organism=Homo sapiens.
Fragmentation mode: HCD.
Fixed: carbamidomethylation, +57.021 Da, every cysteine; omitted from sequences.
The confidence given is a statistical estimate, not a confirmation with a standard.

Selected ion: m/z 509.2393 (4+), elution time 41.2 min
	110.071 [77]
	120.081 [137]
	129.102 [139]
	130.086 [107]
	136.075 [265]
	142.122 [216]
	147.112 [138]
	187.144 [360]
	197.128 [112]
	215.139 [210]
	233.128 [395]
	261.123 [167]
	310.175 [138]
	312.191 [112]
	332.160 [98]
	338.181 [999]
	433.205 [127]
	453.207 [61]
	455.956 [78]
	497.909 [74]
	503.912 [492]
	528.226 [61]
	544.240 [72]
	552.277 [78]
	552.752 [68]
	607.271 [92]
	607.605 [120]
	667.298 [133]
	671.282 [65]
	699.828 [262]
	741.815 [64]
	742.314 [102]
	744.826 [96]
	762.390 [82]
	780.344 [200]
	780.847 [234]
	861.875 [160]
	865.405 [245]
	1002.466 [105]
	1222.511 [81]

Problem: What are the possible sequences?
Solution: ITPYAFSHDHPTDVDYR, probability 99%

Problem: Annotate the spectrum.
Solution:
- 110.071: immonium H
- 120.081: immonium F
- 136.075: immonium Y
- 187.144: a2+
- 197.128: b2-H2O+
- 215.139: b2+
- 233.128: int(PY-CO)
- 261.123: int(PY)
- 312.191: b3+
- 332.160: int(PYA)
- 338.181: y2+
- 433.205: y7++
- 453.207: y3+
- 528.226: int(PTDVD)
- 552.277: y4+
- 607.271: y15+++
- 607.605: y15+++ iso1
- 667.298: y5+
- 744.826: y12++
- 780.344: y13++
- 780.847: y13++ iso1
- 861.875: y14++
- 865.405: y7+
- 1002.466: y8+

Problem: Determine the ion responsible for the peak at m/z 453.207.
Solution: The peak at m/z 453.207 comes from y3+, that is, the last 3 residues (DYR), charge 1+.

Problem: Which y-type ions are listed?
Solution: y2, y3, y4, y5, y7, y8, y12, y13, y14 and y15.

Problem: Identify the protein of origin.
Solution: Pescadillo homolog (PES1, O00541), residues 202 to 218.

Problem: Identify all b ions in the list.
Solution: b2 and b3.